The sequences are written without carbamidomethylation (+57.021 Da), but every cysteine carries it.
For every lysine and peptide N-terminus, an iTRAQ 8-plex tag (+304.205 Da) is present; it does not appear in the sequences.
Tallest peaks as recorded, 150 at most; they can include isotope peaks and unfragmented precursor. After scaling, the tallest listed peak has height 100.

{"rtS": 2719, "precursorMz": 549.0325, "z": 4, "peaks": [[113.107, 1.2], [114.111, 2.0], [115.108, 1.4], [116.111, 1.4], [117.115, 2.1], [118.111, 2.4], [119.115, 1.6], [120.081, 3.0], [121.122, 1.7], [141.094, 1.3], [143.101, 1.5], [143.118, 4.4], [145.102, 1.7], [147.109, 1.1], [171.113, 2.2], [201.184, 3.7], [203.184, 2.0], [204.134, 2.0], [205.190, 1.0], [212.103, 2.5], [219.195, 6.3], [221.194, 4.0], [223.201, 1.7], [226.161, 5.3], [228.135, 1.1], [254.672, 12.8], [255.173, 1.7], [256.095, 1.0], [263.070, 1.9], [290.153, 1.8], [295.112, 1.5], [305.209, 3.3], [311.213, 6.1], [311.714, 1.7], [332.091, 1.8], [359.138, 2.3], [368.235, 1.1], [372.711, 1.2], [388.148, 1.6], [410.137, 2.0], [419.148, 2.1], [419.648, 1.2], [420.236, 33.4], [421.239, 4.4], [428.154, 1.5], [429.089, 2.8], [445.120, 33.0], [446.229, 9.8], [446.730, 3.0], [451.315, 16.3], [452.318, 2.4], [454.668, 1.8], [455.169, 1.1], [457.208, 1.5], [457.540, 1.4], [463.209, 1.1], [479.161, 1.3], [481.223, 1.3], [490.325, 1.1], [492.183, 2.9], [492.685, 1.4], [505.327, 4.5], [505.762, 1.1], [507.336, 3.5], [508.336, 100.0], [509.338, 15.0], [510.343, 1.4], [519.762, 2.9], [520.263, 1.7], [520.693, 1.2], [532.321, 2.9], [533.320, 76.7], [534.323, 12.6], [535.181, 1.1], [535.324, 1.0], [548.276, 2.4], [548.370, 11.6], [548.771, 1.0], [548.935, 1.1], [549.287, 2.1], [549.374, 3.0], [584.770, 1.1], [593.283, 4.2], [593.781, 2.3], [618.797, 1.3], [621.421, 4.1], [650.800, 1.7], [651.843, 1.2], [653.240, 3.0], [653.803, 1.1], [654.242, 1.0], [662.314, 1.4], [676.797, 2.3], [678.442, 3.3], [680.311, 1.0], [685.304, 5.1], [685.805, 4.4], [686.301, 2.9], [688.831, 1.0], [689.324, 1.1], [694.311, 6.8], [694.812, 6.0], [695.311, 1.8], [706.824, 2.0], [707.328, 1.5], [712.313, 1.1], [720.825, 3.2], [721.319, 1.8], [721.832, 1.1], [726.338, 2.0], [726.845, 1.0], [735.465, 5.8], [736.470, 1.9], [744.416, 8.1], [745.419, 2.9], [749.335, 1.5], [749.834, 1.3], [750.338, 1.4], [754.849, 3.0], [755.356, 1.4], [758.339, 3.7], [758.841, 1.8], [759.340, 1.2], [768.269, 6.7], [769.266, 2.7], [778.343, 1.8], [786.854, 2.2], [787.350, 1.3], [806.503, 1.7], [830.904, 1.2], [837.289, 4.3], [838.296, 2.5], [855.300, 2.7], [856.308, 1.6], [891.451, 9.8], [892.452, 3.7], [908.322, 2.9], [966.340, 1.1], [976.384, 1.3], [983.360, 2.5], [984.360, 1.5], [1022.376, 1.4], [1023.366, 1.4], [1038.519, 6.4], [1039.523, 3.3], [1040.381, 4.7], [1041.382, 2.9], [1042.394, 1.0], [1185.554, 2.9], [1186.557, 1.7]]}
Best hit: DIPNM[Oxidation]FM[Oxidation]DSAGGLGK, 0.99
Modified residues: oxidation on M5 and oxidation on M7 | Share of listed intensity explained: 62% | Bond coverage: 12 of 14 | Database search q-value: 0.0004 | From protein: Erlin-2 (Erlin2, B5DEH2) | Location: 300-314 | Neutral mass: 2192.101 Da | Residues whose order the peaks leave open: P3-N4, D8-S9
Peak assignments: reporter ion (113.107); reporter ion (114.111); reporter ion (115.108); reporter ion (116.111); reporter ion (117.115); reporter ion (118.111); reporter ion (119.115); reporter ion (121.122); int(GL-CO) (143.118); int(GL) (171.113); int(PN) (212.103); y1++ (226.161); int(GGL) (228.135); y2++ (254.672); y2++ M+1 (255.173); int(M[Oxidation]D) (263.070); int(M[Oxidation]F) (295.112); whole tag (305.209); y3++ (311.213); y3++ M+1 (311.714); int(PNM[Oxidation]) (359.138); y5++ (368.235); int(FM[Oxidation]D) (410.137); b1 (420.236); b1 M+1 (421.239); y1 (451.315); y1 M+1 (452.318); y2-H2O (490.325); a2 (505.327); y2 (508.336); y2 M+1 (509.338); y2 M+2 (510.343); b2 (533.320); b2 M+1 (534.323); b2 M+2 (535.324); y3 (621.421); y10++ (651.843); int(PNM[Oxidation]FM[Oxidation]) (653.240); int(PNM[Oxidation]FM[Oxidation]) M+1 (654.242); y4 (678.442); y5 (735.465); y5 M+1 (736.470); b4 (744.416); b4 M+1 (745.419); int(PNM[Oxidation]FM[Oxidation]D) (768.269); int(PNM[Oxidation]FM[Oxidation]D) M+1 (769.266); y6 (806.503); y13++ (830.904); b5 (891.451); b5 M+1 (892.452); b6 (1038.519); b6 M+1 (1039.523); b7 (1185.554); b7 M+1 (1186.557)

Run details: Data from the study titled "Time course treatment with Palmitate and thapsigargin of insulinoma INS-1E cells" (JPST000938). Origin (species): Rattus rattus. Sample conditions: material: INS-1E insulinoma cells; strain: INS-1E. Enzyme: trypsin. Fragmentation: HCD; instrument: LTQ Orbitrap Velos.